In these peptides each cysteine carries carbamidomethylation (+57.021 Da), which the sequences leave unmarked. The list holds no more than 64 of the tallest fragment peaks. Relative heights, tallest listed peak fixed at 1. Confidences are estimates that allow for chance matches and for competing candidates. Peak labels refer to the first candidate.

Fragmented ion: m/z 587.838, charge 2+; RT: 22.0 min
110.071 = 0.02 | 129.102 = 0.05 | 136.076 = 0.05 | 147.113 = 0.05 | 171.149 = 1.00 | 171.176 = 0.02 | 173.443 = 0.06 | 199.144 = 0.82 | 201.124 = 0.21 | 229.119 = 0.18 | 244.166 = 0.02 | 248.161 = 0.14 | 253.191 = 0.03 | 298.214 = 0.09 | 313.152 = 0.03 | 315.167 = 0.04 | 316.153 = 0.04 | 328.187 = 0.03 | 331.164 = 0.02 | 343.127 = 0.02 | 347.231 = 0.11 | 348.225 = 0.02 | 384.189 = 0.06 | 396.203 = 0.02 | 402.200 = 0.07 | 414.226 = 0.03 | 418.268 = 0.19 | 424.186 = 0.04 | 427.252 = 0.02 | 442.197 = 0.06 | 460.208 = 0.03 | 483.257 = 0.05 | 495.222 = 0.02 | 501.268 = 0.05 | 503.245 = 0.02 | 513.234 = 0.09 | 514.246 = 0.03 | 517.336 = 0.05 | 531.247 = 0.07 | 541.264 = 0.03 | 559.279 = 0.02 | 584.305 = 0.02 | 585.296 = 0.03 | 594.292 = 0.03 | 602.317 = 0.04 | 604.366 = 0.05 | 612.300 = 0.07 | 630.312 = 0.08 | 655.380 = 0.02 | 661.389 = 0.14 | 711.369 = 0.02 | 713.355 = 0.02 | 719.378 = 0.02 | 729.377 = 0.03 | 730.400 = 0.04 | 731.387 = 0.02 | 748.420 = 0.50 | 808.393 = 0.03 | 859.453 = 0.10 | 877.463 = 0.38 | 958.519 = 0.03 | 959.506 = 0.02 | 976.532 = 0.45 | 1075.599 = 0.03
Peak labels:
m/z 147.113: y1 +K
m/z 248.161: y2 +T
m/z 347.231: y3 +V
m/z 418.268: y4 +A
m/z 517.336: y5 +V
m/z 604.366: y6 +S
m/z 661.389: y7 +G
m/z 748.420: y8 +S
m/z 877.463: y9 +E
m/z 976.532: y10 +V
m/z 1075.599: y11 +V
m/z 199.144: b2 +VV
m/z 298.214: b3 +V
m/z 427.252: b4 +E
m/z 129.102: y1-H2O
m/z 859.453: y9-H2O
m/z 958.519: y10-H2O
m/z 959.506: y10-NH3
m/z 171.149: a2
m/z 201.124: internal VT
m/z 229.119: internal VE
m/z 315.167: internal GSVA
m/z 316.153: internal VES
m/z 328.187: internal VVE
m/z 331.164: internal SGSV
Best candidate: VVVESGSVAVTK
ID confidence: 99%
Formula: C51H91N13O18 | Calculated monoisotopic mass: 1173.6605 Da | Bond coverage: 11 of 11 | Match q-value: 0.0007 | Measured neutral mass: 1173.661 Da

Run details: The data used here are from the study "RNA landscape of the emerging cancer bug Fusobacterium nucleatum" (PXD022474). The analysed material came from Fusobacterium nucleatum subsp. nucleatum ATCC 23726. The sample: strain: ATCC 23726. Cleavage enzyme: trypsin. Instrument and fragmentation method: Orbitrap Fusion, HCD.